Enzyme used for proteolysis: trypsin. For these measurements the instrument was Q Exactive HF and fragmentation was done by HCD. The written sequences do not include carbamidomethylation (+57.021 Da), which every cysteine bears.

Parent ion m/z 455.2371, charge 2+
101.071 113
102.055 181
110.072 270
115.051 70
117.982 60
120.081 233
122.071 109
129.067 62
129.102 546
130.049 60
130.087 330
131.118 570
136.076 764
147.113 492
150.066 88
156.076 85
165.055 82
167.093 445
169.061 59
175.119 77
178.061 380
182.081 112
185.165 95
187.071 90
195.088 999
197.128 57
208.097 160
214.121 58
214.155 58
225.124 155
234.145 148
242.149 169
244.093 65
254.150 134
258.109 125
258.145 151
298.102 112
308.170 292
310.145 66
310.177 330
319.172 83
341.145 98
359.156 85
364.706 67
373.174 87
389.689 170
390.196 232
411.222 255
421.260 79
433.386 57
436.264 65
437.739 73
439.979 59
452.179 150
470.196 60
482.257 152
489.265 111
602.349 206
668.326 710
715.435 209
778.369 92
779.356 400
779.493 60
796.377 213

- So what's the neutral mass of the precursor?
  908.460 Da, i.e. (m/z − 1.00728) × 2.

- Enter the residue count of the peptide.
  8 residues long.

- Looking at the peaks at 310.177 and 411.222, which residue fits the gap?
  Subtraction gives 101.045, which matches the residue mass of threonine (T) (101.048).

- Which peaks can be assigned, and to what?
  147.113 (y1 +K), 310.177 (y2 +Y), 411.222 (y3 +T), 482.257 (y4 +A), 668.326 (y6 +GE), 796.377 (y7 +Q), 242.149 (b2 +LQ), 129.102 (y1-H2O), 130.087 (y1-NH3), 778.369 (y7-H2O), 779.356 (y7-NH3), 389.689 (y7-H2O²⁺), 225.124 (b2-NH3), 214.155 (a2), 258.109 (internal GEA), 359.156 (internal GEAT), 101.071 (immonium Q), 102.055 (immonium E), 136.076 (immonium Y)

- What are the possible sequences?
  LQGEATYK, very strong, 99%